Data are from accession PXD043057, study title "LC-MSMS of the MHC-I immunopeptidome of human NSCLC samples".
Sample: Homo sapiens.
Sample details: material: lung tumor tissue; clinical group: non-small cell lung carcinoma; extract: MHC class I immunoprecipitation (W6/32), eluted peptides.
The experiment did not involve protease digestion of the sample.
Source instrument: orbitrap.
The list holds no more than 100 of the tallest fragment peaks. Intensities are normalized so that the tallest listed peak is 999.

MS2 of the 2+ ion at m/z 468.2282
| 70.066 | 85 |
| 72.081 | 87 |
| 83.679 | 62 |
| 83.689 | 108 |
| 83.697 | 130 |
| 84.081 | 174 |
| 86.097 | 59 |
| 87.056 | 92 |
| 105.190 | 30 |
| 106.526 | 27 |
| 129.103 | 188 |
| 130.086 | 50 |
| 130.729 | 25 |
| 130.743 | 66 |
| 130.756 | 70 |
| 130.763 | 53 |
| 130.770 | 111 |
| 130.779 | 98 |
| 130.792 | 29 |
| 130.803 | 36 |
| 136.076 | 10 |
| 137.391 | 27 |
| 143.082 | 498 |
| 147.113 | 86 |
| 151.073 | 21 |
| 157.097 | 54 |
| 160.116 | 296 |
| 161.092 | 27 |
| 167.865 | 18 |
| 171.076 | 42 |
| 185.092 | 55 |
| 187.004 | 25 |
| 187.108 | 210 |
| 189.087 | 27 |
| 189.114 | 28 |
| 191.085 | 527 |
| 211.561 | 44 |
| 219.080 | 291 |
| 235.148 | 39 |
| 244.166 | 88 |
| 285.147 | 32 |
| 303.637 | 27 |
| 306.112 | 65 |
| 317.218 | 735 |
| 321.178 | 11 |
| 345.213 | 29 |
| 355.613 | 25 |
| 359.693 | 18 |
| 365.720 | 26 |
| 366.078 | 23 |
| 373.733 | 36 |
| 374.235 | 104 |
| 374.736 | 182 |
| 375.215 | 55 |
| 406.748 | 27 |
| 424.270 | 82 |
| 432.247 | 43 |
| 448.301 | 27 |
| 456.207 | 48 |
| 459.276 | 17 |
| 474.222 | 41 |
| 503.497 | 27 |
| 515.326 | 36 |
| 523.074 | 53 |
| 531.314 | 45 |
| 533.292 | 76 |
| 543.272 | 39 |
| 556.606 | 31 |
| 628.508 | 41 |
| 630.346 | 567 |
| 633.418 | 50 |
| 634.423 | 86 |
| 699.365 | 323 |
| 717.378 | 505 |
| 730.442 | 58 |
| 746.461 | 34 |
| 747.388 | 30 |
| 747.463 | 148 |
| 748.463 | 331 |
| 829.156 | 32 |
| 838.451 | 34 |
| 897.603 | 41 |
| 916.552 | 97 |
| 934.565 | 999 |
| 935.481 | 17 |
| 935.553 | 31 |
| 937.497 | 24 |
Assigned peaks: 630.346 (y6+); 191.085 (a2+); 717.378 (y7+); 699.365 (y7-H2O+); 219.080 (b2+); 129.103 (y1-H2O+); 84.081 (imm(K-NH3)); 244.166 (y2+); 147.113 (y1+); 70.066 (imm(P)); 533.292 (y5+); 306.112 (b3+); 130.086 (y1-NH3+); 432.247 (y4+); 345.213 (y3+)
Plausible peptides:
1) SMSPTSTPK, probability 0.99
Modified residues: none | Formula: C38H66N10O15S | Calculated monoisotopic mass: 934.4430 Da | Matched intensity: 33% | Bonds covered: 7 of 8 | Protein match: Pre-mRNA cleavage complex 2 protein Pcf11 (PCF11, O94913) | Species: Homo sapiens | Measured neutral mass: 934.442 Da